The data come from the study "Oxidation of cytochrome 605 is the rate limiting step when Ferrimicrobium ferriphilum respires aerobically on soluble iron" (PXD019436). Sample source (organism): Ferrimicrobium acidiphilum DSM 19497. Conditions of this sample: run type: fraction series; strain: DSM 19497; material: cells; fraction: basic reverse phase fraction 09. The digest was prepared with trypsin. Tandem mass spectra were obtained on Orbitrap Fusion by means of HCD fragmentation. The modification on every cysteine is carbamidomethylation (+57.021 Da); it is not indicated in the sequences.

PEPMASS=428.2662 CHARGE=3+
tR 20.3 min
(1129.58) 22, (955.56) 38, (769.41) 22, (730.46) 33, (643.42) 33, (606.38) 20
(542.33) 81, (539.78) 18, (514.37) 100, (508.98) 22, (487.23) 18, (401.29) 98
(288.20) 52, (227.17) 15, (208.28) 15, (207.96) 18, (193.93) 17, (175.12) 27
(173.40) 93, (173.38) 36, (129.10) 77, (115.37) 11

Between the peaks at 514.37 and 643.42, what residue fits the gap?
Subtraction gives 129.05, which matches the residue mass of glutamate (E) (129.04).

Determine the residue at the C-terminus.
R = arginine.

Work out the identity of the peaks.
{"175.12": "y1 +R", "288.20": "y2 +L", "401.29": "y3 +I", "514.37": "y4 +L", "643.42": "y5 +E", "955.56": "y9", "542.33": "y10²⁺ +K", "606.38": "y11²⁺ +K"}

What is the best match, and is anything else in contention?
  AKKPGASELILR	near certain

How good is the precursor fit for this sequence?
From the calculated m/z, 428.2662, an error of -0.1 ppm follows.

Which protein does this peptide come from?
E-cinnamoyl-CoA:R-phenyllactate CoA transferase (fldA, A0A0D8FU31), residues 59 to 70.

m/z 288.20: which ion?
m/z 288.20, ion y2, the last 2 residues (LR), charge 1+.

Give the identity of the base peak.
The ion observed at m/z 514.37 is y4. It represents the last 4 residues (LILR), charge 1+.